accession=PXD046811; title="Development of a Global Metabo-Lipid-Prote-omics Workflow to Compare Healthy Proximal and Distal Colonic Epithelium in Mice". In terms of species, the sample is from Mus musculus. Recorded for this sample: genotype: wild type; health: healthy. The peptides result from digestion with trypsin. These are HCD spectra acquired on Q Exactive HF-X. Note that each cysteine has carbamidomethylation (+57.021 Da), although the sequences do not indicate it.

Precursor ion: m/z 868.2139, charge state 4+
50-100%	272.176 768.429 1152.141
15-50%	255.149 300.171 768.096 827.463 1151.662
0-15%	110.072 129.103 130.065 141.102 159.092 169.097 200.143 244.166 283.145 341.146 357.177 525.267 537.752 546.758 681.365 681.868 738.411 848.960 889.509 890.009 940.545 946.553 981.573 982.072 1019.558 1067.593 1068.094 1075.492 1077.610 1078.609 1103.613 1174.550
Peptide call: QNIQGHLGEDVIQDLINYCLSYIANIKLPK
Estimated confidence: weak
Matched peaks:
ion	m/z
y2	244.17
y14^2	848.96
y17^2	1019.56
b10^2	546.76
y1-H2O	129.10
b10-NH3	1075.49
b10-H2O^2	537.75
b11-NH3	1174.55
immonium H	110.07